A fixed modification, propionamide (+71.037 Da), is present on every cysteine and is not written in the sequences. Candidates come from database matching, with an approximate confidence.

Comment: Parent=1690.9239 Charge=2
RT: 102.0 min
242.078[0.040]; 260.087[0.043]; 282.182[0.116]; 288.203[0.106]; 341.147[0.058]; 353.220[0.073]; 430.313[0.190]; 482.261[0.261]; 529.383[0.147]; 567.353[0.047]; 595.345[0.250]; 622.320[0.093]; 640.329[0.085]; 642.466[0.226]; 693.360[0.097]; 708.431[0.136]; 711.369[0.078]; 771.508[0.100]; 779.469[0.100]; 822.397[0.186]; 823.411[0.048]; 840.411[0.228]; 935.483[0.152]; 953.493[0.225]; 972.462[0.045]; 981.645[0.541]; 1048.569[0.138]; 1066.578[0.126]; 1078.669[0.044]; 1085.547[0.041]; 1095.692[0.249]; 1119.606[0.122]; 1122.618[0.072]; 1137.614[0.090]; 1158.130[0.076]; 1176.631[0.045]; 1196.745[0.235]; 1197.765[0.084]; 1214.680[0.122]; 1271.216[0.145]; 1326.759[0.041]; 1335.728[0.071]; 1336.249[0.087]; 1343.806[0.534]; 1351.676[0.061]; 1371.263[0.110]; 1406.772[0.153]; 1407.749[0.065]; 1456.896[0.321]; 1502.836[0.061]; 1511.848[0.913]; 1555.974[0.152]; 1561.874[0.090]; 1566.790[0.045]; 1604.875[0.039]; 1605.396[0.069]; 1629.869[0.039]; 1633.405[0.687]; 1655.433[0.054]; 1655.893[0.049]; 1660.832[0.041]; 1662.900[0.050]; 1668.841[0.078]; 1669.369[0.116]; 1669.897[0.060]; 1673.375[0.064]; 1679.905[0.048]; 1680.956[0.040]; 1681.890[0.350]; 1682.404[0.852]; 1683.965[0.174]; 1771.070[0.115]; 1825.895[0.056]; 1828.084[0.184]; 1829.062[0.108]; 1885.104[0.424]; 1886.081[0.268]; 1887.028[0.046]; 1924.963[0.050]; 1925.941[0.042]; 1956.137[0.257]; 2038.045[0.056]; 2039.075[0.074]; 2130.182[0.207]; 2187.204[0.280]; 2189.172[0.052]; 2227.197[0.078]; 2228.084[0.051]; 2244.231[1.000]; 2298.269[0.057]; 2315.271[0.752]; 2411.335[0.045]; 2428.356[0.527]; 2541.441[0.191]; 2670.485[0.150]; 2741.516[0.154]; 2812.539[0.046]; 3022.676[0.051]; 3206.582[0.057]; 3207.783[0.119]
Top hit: DGSVPLAAEILAGGCAGGSQVIFTNPLEIVK[Methyl]IR, probability 90%
Formula: C150H250N40O46S
Theoretical neutral mass: 3379.8174 Da
Mass error: +4.7 ppm
Intensity explained: 84%
Residues whose order the peaks leave open: P5-L6, S19-Q20, P26-L27, I32-R33
What each peak is: y21 2244.231, y29(2+) 1511.848, precursor-NH3(2+) 1682.404, y22 2315.271, y32(2+) 1633.405, y8 981.645, y11 1343.806, y23 2428.356, y17 1885.104, precursor-H2O(2+) 1681.890, y12 1456.896, y20 2187.204, internal-PLAAE 482.261, y18 1956.137, internal-PLAAEI 595.345, y9 1095.692, y10 1196.745, b9 840.411, y5 642.466, b10 953.493, y19 2130.182, y24 2541.441, y3 430.313, b9-H2O 822.397, y16 1828.084, y26 2741.516, y27(2+) 1406.772, y13 1555.974, b10-H2O 935.483, y25 2670.485, y4 529.383, y24(2+) 1271.216, b11-H2O 1048.569, b11 1066.578, y23(2+) 1214.680, b12-H2O 1119.606, internal-PLA 282.182, y15 1771.070, y26(2+) 1371.263, y2 288.203, y6 771.508, b8-H2O 693.360, b7-H2O 622.320, b12 1137.614, b7 640.329, y21-NH3 2227.197, b8 711.369, y22(2+) 1158.130, internal-PLAA 353.220, y21(2+) 1122.618, y25(2+) 1335.728, y29-H2O(2+) 1502.836, b4-H2O 341.147, y22-NH3 2298.269, b22 2038.045, b20 1825.895, y29 3022.676, b21 1924.963, y27 2812.539, y23-NH3 2411.335, b13-H2O 1176.631, y9-NH3 1078.669, b3 260.087, y11-NH3 1326.759, b3-H2O 242.078, y31(2+) 1604.875

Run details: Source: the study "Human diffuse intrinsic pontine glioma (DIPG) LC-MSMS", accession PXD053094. The sample comes from Homo sapiens. Whole-cell lysates of DIPG cells immunoprecipitated with anti-Flag affinity gel, eluates run on SDS-PAGE, Coomassie-stained bands excised, in-gel digested and analysed by LC-MS/MS on a Q Exactive HF; database search against human UniProt at 1% FDR. Conditions of this sample: material: anti-Flag immunoprecipitate from whole-cell lysate; extract: Flag affinity pull-down, SDS-PAGE gel bands. The peptides come from proteins digested with trypsin. These are HCD spectra acquired on Q Exactive HF.